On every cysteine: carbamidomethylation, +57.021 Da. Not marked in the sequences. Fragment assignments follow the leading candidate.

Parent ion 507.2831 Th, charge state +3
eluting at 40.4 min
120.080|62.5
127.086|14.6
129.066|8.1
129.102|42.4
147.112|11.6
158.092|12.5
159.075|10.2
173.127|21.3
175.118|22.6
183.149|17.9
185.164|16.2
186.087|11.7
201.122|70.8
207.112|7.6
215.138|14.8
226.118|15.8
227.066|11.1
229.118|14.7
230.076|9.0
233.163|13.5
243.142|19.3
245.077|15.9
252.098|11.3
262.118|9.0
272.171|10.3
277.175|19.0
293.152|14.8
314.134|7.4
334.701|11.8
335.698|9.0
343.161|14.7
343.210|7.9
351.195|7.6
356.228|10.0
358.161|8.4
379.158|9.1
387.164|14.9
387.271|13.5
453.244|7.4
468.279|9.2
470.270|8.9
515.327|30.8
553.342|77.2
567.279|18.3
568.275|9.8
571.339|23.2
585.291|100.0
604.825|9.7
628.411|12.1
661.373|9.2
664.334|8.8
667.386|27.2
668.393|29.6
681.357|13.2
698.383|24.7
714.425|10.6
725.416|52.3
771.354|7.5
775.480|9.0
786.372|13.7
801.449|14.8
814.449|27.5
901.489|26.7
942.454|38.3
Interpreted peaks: 129.102 y1-H2O, 147.112 y1, 314.134 int. PES, 334.701 y6^2, 468.279 y9^2, 567.279 b6-H2O, 571.339 y5, 668.393 y6, 725.416 y7
ID: APESTVPIGPPVEVK (0.90)
Theoretical neutral mass: 1518.8294 Da | Share of listed intensity explained: 17% | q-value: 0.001 | Organism: Caenorhabditis elegans

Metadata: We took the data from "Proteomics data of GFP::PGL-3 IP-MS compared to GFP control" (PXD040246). Taxon: Caenorhabditis elegans. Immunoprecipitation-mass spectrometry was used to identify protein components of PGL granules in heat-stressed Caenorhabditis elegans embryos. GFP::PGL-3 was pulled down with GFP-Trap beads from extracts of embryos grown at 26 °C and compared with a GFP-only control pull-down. Experimental condition: material: embryos; treatment: heat stress (26 °C); extract: GFP-Trap immunoprecipitation. Peptides were produced with trypsin as the protease. Spectra were recorded on Orbitrap Exploris 480 using HCD fragmentation.